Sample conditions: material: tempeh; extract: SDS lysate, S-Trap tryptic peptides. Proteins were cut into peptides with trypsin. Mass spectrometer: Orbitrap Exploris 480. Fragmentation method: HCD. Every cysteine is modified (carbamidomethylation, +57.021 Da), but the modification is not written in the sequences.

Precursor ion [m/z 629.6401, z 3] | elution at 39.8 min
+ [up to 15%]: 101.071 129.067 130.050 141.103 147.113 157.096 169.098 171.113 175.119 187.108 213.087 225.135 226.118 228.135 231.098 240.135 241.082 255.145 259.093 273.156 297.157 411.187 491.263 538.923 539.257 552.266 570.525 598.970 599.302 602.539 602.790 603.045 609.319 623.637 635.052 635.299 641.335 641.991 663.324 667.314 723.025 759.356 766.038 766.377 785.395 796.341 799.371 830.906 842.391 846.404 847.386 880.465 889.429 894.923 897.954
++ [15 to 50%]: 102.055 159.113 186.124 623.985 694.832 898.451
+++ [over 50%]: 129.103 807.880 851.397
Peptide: GKSPEGVEWEQEEARR
Confidence in the match: fairly confident, 90%
Mods: none | Molecular formula: C79H123N25O29 | Intensity explained: 67% | Cleavages seen: 6 of 15 | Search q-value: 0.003 | Order not fixed by the main ion series: G1-K2, G6-E8, W9-R15
What each peak is: 175.119 is y1 +R | 552.266 is y8++ | 694.832 is y11++ +GVE | 759.356 is y12++ +E | 807.880 is y13++ +P | 538.923 is y13+++ | 851.397 is y14++ +S | 186.124 is b2 +GK | 273.156 is b3 +S | 799.371 is y13-NH3++ | 842.391 is y14-H2O++ | 169.098 is b2-NH3 | 255.145 is b3-H2O | 766.377 is b8-H2O | 623.637 is prec-H2O+++ | 129.103 is internal GV-CO | 157.096 is internal GV | 231.098 is internal EE-CO | 241.082 is internal EE-H2O | 259.093 is internal EE | 101.071 is Imm-Q | 102.055 is Imm-E | 539.257 is y13+++ 13C